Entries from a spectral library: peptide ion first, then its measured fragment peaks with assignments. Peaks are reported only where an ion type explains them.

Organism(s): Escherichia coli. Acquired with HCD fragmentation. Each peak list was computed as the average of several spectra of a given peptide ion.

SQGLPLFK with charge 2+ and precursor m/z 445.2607
70.066 55 immonium P
84.046 9 immonium Q-NH3
84.082 17 immonium K-NH3
86.098 100 immonium L/I
101.072 5 immonium Q
120.082 24 immonium F
129.103 26 y1-H2O
130.087 10 y1-NH3
147.114 19 y1
199.072 10 b2-NH3
216.099 35 b2
256.094 5 b3-NH3
268.167 11 internal-GLP
273.121 14 b3
294.183 33 y2
358.214 11 internal-PLF
504.321 57 y4
674.427 36 y6
785.460 9 y7-NH3
Conf.: very high

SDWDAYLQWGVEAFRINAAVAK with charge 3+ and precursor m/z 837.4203
203.066 20 b2
218.151 62 y2
235.107 24 internal-AY
317.219 20 y3
350.136 24 internal-DAY
373.151 19 internal-WDA
405.214 17 internal-YLQ
504.173 32 b4
575.209 35 b5
766.424 76 y14++
821.453 17 y15-H2O++
821.942 42 y15-NH3++
830.456 60 y15++
886.996 80 y16++
887.496 100 y16++ 13C
959.533 36 y17-H2O++
968.528 67 y17++
1004.044 44 y18++
1061.565 35 y19++
1062.065 52 y19++ 13C
1189.676 23 y11
1345.762 40 y13
1531.831 36 y14
Conf.: very high

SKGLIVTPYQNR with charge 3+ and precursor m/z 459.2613
101.072 7 immonium Q
136.077 29 immonium Y
143.119 6 internal-GL-CO
171.114 8 internal-GL
173.130 7 internal-VT-CO
175.120 24 y1
201.125 9 internal-VT
216.136 7 b2
284.199 9 internal-GLI
339.174 46 y5++
350.226 6 b7++
386.243 7 b4
417.224 23 y3
471.332 6 a5
499.328 24 b5
570.401 6 a6
580.288 34 y4
598.398 19 b6
660.315 6 y5-NH3
677.341 100 y5
778.388 10 y6
Conf.: very high